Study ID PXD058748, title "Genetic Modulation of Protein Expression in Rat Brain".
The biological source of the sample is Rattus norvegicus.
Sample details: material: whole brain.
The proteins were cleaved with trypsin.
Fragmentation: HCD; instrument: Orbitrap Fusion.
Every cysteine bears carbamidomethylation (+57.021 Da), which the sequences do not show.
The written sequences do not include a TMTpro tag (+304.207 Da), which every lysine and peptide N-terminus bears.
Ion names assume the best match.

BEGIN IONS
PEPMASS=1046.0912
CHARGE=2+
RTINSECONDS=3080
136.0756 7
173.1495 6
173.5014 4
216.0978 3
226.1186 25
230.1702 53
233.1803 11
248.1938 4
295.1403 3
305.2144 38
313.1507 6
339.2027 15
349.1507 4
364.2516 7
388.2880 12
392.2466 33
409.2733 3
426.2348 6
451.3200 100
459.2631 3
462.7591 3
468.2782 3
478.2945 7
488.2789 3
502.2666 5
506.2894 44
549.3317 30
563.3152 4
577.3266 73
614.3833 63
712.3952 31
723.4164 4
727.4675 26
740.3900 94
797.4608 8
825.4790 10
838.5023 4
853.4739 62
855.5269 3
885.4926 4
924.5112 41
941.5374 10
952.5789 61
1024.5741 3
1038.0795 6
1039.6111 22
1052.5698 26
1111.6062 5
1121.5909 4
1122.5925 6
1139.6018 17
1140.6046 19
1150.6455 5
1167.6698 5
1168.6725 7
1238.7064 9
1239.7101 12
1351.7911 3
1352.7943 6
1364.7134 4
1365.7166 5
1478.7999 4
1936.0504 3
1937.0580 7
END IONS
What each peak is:
451.3200	y_1 +K
614.3833	y_2 +Y
727.4675	y_3 +L
855.5269	y_4 +Q
952.5789	y_5 +P
1039.6111	y_6 +S
1167.6698	y_7 +Q
1238.7064	y_8 +A
1351.7911	y_9 +L
392.2466	b_1 +S
506.2894	b_2 +N
577.3266	b_3 +A
740.3900	b_4 +Y
853.4739	b_5 +L
924.5112	b_6 +A
1052.5698	b_7 +Q
1139.6018	b_8 +S
1364.7134	b_10 +PQ
838.5023	y_4-NH3
1150.6455	y_7-NH3
488.2789	b_2-H2O
1121.5909	b_8-H2O
364.2516	a_1
478.2945	a_2
549.3317	a_3
712.3952	a_4
825.4790	a_5
1024.5741	a_7
1111.6062	a_8
216.0978	internal QS
226.1186	internal PQ
295.1403	internal QSP-H2O
313.1507	internal QSP
339.2027	internal PQL
349.1507	internal NAY
426.2348	internal SPQL
502.2666	internal PQLY
136.0756	imm(Y)
305.2144	whole tag
1140.6046	b_8 M+1
1239.7101	y_8 M+1
1365.7166	b_10 M+1
Peptide: SNAYLAQSPQLYK
Chance of being right: 99%
Mods: only the fixed ones
Chemical formula: C83[13C]14H153N19[15N]4O27
Theoretical neutral mass: 2090.1657 Da
Error: +1.0 ppm
Intensity explained: 85%
Cleavages seen: 12 of 12
Source protein: Aspartate--tRNA ligase, cytoplasmic (Dars1, P15178)
Protein's organism: Rattus norvegicus
Measured neutral mass: 2090.168 Da
Stretches of unproven order: none